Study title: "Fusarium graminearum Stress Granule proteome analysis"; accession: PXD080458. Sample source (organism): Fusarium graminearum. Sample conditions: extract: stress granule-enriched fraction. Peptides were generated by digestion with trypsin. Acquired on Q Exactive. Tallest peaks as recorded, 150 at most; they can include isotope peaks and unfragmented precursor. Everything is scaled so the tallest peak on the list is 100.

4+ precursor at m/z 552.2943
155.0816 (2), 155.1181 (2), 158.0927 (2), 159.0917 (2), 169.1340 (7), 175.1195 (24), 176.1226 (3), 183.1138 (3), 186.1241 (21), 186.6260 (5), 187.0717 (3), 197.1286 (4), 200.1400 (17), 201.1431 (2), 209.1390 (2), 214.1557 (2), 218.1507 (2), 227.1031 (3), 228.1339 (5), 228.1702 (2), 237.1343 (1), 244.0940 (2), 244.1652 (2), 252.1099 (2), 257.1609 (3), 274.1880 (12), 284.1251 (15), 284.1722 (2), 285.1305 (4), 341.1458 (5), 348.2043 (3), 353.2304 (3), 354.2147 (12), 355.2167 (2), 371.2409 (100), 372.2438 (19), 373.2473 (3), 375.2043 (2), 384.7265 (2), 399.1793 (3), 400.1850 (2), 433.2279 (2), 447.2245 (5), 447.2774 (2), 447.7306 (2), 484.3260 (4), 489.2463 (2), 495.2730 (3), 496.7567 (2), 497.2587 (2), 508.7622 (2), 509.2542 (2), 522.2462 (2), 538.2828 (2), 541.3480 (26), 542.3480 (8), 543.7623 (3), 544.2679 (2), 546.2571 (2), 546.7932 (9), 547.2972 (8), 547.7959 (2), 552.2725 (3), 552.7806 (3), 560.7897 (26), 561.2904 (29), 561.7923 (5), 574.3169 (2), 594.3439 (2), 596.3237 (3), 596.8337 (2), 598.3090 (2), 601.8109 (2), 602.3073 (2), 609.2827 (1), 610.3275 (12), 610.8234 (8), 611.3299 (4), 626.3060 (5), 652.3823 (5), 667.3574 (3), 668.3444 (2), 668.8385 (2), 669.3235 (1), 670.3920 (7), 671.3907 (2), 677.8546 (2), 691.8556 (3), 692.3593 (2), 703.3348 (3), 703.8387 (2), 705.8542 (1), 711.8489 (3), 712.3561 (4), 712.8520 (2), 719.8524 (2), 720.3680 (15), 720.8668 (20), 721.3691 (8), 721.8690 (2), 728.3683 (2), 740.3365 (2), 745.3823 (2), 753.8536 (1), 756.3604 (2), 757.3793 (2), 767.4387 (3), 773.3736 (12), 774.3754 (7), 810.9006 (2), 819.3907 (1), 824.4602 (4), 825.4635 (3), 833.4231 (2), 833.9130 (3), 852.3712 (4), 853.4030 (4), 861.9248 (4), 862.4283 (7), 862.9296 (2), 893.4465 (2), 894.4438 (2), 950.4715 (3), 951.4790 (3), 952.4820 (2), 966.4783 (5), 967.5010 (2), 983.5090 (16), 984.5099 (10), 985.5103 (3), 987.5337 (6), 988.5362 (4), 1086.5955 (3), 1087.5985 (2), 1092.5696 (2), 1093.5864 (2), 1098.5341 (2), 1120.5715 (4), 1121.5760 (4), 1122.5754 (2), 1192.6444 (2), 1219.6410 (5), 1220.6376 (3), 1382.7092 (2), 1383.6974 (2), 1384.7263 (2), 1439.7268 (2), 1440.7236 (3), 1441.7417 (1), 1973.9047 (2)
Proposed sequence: NLFNHFPLHVYGPEGLPVR
Probability correct: 0.99
Other contenders: n/a
Modifications: none | Elemental formula: C105H152N28O25 | Theoretical neutral mass: 2205.1483 Da | Precursor mass error: -0.1 ppm | Matched intensity: 82% | Backbone bonds with an ion: 16 of 18 | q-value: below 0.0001 | Source protein: Thioredoxin-like fold domain-containing protein (FUG_LOCUS35196, A0A4V6J713) | Species: Gibberella zeae
Peak assignments: int. GP = 155.0816; y_1-NH3 = 158.0927; int. PV-CO = 169.1340; y_1 = 175.1195; y_1 isotope = 176.1226; y_3²⁺ = 186.1241; y_3²⁺ isotope = 186.6260; int. EG = 187.0717; int. PV = 197.1286; a_2 = 200.1400; a_2 isotope = 201.1431; int. HV-CO = 209.1390; int. PE = 227.1031; b_2 = 228.1339; int. HV = 237.1343; int. NH = 252.1099; y_2-NH3 = 257.1609; y_2 = 274.1880; int. GPE = 284.1251; int. GPE isotope = 285.1305; int. GPEG = 341.1458; int. PLH = 348.2043; y_3-H2O = 353.2304; y_3-NH3 = 354.2147; y_3-NH3 isotope = 355.2167; y_3 = 371.2409; y_3 isotope = 372.2438; y_3 2nd isotope = 373.2473; b_3 = 375.2043; int. FNH = 399.1793; int. FNH isotope = 400.1850; y_4 = 484.3260; b_4 = 489.2463; int. HFPL = 495.2730; y_5 = 541.3480; y_5 isotope = 542.3480; b_9²⁺ = 560.7897; b_9²⁺ isotope = 561.2904; b_9²⁺ 2nd isotope = 561.7923; a_5 = 598.3090; b_10-NH3²⁺ = 601.8109; b_10-NH3²⁺ isotope = 602.3073; b_5-NH3 = 609.2827; b_10²⁺ = 610.3275; b_10²⁺ isotope = 610.8234; b_10²⁺ 2nd isotope = 611.3299; b_5 = 626.3060; y_6-H2O = 652.3823; int. PLHVYG = 667.3574; y_6 = 670.3920; y_6 isotope = 671.3907; b_11²⁺ = 691.8556; b_11²⁺ isotope = 692.3593; b_12-NH3²⁺ = 711.8489; b_12-NH3²⁺ isotope = 712.3561; b_12-NH3²⁺ 2nd isotope = 712.8520; b_12²⁺ = 720.3680; b_12²⁺ isotope = 720.8668; b_12²⁺ 2nd isotope = 721.3691; b_12²⁺ 3rd isotope = 721.8690; a_6 = 745.3823; y_7 = 767.4387; b_6 = 773.3736; b_6 isotope = 774.3754; y_8 = 824.4602; y_8 isotope = 825.4635; b_14²⁺ = 833.4231; b_7-NH3 = 853.4030; b_15²⁺ = 861.9248; b_15²⁺ isotope = 862.4283; b_15²⁺ 2nd isotope = 862.9296; b_8-NH3 = 966.4783; b_8 = 983.5090; b_8 isotope = 984.5099; b_8 2nd isotope = 985.5103; y_9 = 987.5337; y_9 isotope = 988.5362; y_10 = 1086.5955; y_10 isotope = 1087.5985; a_9 = 1092.5696; b_9 = 1120.5715; b_9 isotope = 1121.5760; b_9 2nd isotope = 1122.5754; b_10 = 1219.6410; b_10 isotope = 1220.6376; b_11 = 1382.7092; b_12 = 1439.7268; b_12 isotope = 1440.7236